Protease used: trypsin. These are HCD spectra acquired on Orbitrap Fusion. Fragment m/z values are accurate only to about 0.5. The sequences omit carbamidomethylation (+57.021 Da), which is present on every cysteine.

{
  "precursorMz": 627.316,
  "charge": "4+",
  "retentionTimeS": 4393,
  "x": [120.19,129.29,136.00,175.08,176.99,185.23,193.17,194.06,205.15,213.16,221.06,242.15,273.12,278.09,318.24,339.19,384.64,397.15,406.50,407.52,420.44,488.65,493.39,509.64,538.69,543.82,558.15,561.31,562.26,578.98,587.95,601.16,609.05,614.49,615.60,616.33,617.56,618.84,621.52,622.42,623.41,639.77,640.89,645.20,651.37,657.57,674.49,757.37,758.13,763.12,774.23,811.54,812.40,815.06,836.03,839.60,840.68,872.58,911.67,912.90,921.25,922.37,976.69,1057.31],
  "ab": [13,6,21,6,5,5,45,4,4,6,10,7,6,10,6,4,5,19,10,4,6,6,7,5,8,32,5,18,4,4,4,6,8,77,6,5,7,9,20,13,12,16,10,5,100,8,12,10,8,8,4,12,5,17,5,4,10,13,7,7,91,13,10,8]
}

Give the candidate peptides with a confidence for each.
1. GYGFIQPDDGGKDVFVHISAVER [99%]

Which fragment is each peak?
120.19 -> immonium F, 136.00 -> immonium Y, 175.08 -> y1, 193.17 -> a2, 221.06 -> b2, 278.09 -> b3, 397.15 -> a4, 406.50 -> y7++, 543.82 -> y15+++, 561.31 -> y5, 562.26 -> y5 isotope, 578.98 -> y10++, 614.49 -> y17+++, 674.49 -> y6, 757.37 -> y14++, 763.12 -> y21+++, 811.54 -> y7, 812.40 -> y7 isotope, 815.06 -> y15++, 872.58 -> y16++, 921.25 -> y17++

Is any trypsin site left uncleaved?
n = 1; after K12.